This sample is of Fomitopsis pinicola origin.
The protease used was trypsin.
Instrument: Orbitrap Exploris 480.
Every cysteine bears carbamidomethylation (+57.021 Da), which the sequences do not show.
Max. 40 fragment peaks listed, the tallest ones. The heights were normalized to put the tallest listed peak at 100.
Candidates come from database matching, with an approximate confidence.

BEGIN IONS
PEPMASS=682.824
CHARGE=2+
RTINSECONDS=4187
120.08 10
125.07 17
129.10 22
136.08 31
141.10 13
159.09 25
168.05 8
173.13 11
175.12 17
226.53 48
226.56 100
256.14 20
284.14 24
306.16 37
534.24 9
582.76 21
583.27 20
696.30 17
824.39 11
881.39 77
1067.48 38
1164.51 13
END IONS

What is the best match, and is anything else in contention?
LSPWGQFQDMR (confidence 0.99)

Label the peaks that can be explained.
- 175.12: y1
- 306.16: y2
- 696.30: y5
- 824.39: y6
- 881.39: y7
- 1067.48: y8
- 534.24: y8 2+
- 1164.51: y9
- 582.76: y9 2+
- 173.13: a2
- 256.14: int(PW-CO)
- 284.14: int(PW)
- 120.08: immonium F
- 159.09: immonium W

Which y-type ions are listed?
y1, y2, y5, y6, y7, y8 and y9.

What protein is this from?
NADH flavin oxidoreductase/NADH oxidase (FOMPIDRAFT_147664, S8FIH8, Fomitopsis schrenkii), residues 223 to 233.